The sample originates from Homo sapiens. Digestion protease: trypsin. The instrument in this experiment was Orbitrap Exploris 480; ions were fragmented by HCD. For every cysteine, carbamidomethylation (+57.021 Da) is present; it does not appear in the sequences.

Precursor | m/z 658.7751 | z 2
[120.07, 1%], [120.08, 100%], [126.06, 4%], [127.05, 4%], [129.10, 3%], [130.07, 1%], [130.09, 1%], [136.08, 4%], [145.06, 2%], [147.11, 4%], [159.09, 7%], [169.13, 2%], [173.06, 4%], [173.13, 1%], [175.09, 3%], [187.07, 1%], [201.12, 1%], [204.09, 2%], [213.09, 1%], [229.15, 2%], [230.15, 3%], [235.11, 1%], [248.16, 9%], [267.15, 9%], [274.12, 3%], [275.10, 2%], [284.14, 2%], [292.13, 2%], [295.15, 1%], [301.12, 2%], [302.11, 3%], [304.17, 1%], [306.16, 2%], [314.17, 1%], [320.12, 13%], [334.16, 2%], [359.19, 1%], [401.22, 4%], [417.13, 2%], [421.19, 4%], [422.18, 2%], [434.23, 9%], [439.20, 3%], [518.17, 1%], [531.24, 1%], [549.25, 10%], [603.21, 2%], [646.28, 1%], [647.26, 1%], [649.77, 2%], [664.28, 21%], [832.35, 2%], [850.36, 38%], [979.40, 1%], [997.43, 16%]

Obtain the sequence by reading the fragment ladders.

Converting the precursor at m/z 658.7751 (2+) to neutral mass gives 1315.536 Da.

Take water plus a proton (19.018) as the start and read the y series from the C-terminus:
y1 147.11: +128.09 = K
y2 248.16: +101.05 = T
y 434.23: +186.07 = tentatively W, or A + D, or E + G, order unknown
y 549.25: +115.02 = D
y 664.28: +115.03 = D
y 850.36: +186.08 = W
y 997.43: +147.07 = F
Step from the final y ion to the whole peptide (MH+): 319.11 = a gap that this step does not resolve

Series: b; read from: N-terminus; start: a proton (1.007):
b2 173.06: +172.05 = tentatively D + G, order unknown
b3 320.12: +147.06 = F

Partial sequence: [gap 172.05]FFWDD[gap 186.07]TK.

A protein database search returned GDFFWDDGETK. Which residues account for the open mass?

GD weighs 172.048, for the gap of 172.05.
GE weighs 186.064, for the gap of 186.07.
Calculated mass 1315.536 Da; observed 1315.536 Da.

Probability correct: 99%
Annotation: 120.08 = immonium F, 129.10 = y1-H2O, 130.09 = y1-NH3, 145.06 = a2, 147.11 = y1, 159.09 = immonium W, 173.06 = b2, 187.07 = int GE, 230.15 = y2-H2O, 248.16 = y2, 267.15 = int FF-CO, 292.13 = a3, 295.15 = int FF, 306.16 = int FW-CO, 320.12 = b3, 334.16 = int FW, 359.19 = y3-H2O, 434.23 = y4, 531.24 = y5-H2O, 549.25 = y5, 649.77 = parent-H2O++, 664.28 = y6, 832.35 = y7-H2O, 850.36 = y7, 997.43 = y8